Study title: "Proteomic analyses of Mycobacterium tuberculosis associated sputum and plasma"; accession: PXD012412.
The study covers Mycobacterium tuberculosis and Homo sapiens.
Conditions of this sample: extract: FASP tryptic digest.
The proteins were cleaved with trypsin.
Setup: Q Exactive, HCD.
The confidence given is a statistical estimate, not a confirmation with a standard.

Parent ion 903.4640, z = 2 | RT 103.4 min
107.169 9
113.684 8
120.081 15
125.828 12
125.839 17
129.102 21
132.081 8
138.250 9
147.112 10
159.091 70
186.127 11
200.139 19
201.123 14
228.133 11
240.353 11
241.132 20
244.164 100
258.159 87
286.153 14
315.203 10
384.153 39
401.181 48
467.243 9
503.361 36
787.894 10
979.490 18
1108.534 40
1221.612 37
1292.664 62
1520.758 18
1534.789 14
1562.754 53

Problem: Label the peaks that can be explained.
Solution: {"y_1": 147.112, "y_2": 244.164, "y_3": 315.203, "y_8": 979.490, "y_9": 1108.534, "y_10": 1221.612, "y_11": 1292.664, "y_13": 1520.758, "b_2": 286.153, "b_3": 401.181, "b_13": 1562.754, "y_1-H2O": 129.102, "a_2": 258.159, "Imm-W": 159.091}

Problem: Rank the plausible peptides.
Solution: WVDIALECERYLAPK
Chance of being right: 99%
Competing matches: none